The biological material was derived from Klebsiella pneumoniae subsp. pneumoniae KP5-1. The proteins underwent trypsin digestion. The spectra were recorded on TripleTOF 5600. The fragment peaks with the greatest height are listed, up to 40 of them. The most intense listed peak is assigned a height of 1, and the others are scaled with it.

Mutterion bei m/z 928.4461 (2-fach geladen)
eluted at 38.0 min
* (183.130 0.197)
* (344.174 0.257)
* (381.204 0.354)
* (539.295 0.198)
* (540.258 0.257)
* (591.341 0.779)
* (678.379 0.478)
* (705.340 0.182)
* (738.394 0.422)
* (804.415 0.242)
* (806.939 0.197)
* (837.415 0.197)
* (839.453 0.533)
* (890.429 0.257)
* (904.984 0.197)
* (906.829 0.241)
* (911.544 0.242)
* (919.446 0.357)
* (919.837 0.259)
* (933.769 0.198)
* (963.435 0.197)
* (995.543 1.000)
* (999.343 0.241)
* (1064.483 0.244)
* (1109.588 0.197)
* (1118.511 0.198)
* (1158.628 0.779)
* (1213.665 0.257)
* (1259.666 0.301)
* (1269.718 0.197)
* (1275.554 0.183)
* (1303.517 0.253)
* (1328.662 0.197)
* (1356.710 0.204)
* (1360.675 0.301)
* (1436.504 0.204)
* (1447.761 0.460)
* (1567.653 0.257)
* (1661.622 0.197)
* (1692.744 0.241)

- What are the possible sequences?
  TFC(cam)STTYGVTFPLFSK - very high, 99%

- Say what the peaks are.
  y9 at 995.543, y5 at 591.341, y10 at 1158.628, y7 at 839.453, y13 at 1447.761, y6 at 738.394, parent-H2O^2+ at 919.446, y3 at 381.204, y11 at 1259.666, y12 at 1360.675, y14^2+ at 804.415, b10 at 1118.511